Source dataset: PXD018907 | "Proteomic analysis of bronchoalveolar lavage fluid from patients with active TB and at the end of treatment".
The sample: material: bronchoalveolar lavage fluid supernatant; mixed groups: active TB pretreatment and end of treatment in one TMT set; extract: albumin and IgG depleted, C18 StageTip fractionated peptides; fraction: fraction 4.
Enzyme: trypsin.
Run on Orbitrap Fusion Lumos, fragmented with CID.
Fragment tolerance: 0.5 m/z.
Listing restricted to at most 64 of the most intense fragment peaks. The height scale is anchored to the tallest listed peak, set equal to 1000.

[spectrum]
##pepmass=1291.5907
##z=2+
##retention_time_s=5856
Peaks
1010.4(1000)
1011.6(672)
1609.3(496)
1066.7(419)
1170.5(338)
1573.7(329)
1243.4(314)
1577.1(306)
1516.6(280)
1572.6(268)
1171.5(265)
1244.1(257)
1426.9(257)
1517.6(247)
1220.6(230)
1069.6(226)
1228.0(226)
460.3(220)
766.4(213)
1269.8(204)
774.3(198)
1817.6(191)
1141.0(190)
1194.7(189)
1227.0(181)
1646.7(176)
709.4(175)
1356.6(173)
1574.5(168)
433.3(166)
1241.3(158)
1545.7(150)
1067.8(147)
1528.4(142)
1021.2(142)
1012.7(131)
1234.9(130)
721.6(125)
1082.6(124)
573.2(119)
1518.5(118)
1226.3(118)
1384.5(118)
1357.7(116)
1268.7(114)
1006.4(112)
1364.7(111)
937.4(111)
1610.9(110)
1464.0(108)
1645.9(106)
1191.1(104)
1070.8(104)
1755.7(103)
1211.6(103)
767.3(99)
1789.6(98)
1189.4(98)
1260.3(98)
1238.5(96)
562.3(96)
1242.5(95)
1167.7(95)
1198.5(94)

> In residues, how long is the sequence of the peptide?
It contains 17 residues.

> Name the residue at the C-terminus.
The residue is lysine (K).

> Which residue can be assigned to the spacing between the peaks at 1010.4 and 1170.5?
The gap comes to 160.1. The residue that fits is cysteine (C) with carbamidomethylation, residue mass 160.0.

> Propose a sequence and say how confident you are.
1. [+229.1629]-DDINSYEC[+57.0215]WC[+57.0215]PFGFEGK[+229.1629] (very strong)

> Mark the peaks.
y2 (433.3), b2 (460.3), y3 (562.3), b3 (573.2), y4 (709.4), y5 (766.4), y5+i (767.3), b5 (774.3), b6 (937.4), y7 (1010.4), y7+i (1011.6), b7 (1066.7), b7+i (1067.8), y8 (1170.5), y8+i (1171.5), b8 (1226.3), y9 (1356.6), y9+i (1357.7), y10 (1516.6), y10+i (1517.6), b10 (1572.6), y11 (1645.9)

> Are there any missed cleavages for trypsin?
Zero missed sites.